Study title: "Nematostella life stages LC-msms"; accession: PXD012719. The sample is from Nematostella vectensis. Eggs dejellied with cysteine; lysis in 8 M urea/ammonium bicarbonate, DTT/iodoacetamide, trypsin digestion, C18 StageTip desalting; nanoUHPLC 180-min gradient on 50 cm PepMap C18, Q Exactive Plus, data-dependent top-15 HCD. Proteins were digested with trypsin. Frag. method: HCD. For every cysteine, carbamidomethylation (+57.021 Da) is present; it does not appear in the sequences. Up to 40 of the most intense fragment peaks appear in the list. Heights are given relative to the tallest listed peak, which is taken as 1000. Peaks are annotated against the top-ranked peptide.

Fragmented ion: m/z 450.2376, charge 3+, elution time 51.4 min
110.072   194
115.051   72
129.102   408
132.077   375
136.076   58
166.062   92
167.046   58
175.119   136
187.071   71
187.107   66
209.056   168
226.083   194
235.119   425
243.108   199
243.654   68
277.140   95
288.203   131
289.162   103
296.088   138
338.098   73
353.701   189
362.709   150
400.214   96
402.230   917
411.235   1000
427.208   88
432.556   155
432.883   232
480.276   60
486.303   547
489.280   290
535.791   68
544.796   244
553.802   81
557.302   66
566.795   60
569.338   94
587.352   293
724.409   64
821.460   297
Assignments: 175.119 -> y1 | 486.303 -> y4 | 243.654 -> y4++ | 587.352 -> y5 | 724.409 -> y6 | 362.709 -> y6++ | 821.460 -> y7 | 411.235 -> y7++ | 489.280 -> y9++ | 553.802 -> y10++ | 243.108 -> b2 | 569.338 -> y5-H2O | 353.701 -> y6-H2O++ | 402.230 -> y7-H2O++ | 480.276 -> y9-H2O++ | 544.796 -> y10-H2O++ | 226.083 -> b2-NH3 | 187.071 -> internal EG | 235.119 -> internal PH | 110.072 -> imm. H
Sequence: NQEGVPHTPLTR
Reliability: almost certain
Monoisotopic mass: 1347.6895 Da | Taxon: Nematostella vectensis | Order not fixed by the main ion series: N1-Q2, G4-V5, P9-T11